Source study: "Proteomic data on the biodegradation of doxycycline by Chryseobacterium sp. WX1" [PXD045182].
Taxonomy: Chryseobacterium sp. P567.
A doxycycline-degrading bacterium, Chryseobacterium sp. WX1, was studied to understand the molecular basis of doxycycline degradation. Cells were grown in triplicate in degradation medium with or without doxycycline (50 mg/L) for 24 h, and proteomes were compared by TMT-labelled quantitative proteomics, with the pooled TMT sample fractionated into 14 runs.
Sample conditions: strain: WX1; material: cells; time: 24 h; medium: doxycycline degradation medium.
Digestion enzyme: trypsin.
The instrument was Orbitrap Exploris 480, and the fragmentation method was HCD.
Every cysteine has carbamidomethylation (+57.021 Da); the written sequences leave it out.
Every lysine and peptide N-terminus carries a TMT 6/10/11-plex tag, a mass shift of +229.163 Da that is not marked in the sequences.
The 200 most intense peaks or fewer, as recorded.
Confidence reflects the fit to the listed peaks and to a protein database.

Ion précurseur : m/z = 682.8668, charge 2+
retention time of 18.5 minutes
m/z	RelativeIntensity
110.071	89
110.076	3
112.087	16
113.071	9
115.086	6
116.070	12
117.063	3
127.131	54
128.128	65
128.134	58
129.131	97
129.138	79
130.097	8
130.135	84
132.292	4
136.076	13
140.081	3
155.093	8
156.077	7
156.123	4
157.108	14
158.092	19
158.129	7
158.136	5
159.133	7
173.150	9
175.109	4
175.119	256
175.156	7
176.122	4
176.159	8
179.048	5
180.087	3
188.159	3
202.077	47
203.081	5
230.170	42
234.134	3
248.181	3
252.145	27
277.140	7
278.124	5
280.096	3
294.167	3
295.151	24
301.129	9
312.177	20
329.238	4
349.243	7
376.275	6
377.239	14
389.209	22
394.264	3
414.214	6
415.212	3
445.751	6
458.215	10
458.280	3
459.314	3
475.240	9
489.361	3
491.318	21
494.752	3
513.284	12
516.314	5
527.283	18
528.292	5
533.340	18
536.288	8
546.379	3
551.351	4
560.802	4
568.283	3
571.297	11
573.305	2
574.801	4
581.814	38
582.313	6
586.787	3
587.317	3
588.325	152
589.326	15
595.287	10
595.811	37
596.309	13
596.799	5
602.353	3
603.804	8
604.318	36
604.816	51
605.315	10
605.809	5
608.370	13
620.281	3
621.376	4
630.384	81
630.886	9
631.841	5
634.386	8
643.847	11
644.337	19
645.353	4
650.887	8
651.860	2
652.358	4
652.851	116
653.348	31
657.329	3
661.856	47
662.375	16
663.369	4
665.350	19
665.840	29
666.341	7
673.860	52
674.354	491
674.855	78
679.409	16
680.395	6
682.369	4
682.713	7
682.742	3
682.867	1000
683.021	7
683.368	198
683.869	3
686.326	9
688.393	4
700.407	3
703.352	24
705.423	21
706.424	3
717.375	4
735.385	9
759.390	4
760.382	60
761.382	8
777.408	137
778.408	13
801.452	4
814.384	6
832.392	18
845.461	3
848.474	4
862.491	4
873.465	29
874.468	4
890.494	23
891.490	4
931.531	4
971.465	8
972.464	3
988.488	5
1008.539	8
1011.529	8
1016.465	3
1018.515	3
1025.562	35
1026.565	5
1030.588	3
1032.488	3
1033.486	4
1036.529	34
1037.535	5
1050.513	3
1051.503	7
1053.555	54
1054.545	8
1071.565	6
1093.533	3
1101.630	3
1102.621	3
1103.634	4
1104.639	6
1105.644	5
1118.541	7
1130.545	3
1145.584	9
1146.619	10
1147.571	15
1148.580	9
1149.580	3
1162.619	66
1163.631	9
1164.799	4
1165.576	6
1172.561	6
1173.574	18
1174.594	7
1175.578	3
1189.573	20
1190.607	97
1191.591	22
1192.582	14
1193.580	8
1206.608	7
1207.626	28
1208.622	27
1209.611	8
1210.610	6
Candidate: FREDLYHR
Confidence: very high
Error: -0.7 ppm
Explained intensity: 74%
Measured neutral mass: 1363.719 Da
Residues the ladder does not order: none
Interpreted peaks:
| m/z | ion |
|---|---|
| 110.071 | imm H |
| 112.087 | imm R-NH3 |
| 127.131 | tag reporter |
| 128.128 | tag reporter |
| 128.134 | tag reporter |
| 129.131 | tag reporter |
| 129.138 | tag reporter |
| 130.135 | tag reporter |
| 136.076 | imm Y |
| 157.108 | y1-H2O |
| 158.092 | y1-NH3 |
| 175.119 | y1 |
| 176.122 | y1 M+1 |
| 230.170 | intact tag |
| 294.167 | y2-H2O |
| 295.151 | y2-NH3 |
| 301.129 | int YH |
| 312.177 | y2 |
| 349.243 | a1 |
| 377.239 | b1 |
| 389.209 | b4^2+ |
| 414.214 | int LYH |
| 445.751 | b5^2+ |
| 458.215 | y3-NH3 |
| 475.240 | y3 |
| 494.752 | y7^2+ |
| 516.314 | b2-NH3 |
| 527.283 | b6^2+ |
| 533.340 | b2 |
| 571.297 | y4-NH3 |
| 588.325 | y4 |
| 589.326 | y4 M+1 |
| 595.811 | b7^2+ |
| 596.309 | b7^2+ M+1 |
| 634.386 | a3 |
| 645.353 | b3-NH3 |
| 662.375 | b3 |
| 673.860 | precursor-H2O^2+ |
| 674.354 | precursor-NH3^2+ |
| 674.855 | precursor-NH3^2+ M+1 |
| 682.867 | precursor^2+ |
| 683.368 | precursor^2+ M+1 |
| 683.869 | precursor^2+ M+2 |
| 686.326 | y5-NH3 |
| 703.352 | y5 |
| 760.382 | b4-NH3 |
| 761.382 | b4-NH3 M+1 |
| 777.408 | b4 |
| 778.408 | b4 M+1 |
| 814.384 | y6-H2O |
| 832.392 | y6 |
| 873.465 | b5-NH3 |
| 874.468 | b5-NH3 M+1 |
| 890.494 | b5 |
| 891.490 | b5 M+1 |
| 971.465 | y7-NH3 |
| 972.464 | y7-NH3 M+1 |
| 988.488 | y7 |
| 1025.562 | a6 |
| 1026.565 | a6 M+1 |
| 1036.529 | b6-NH3 |
| 1037.535 | b6-NH3 M+1 |
| 1053.555 | b6 |
| 1162.619 | a7 |
| 1163.631 | a7 M+1 |
| 1190.607 | b7 |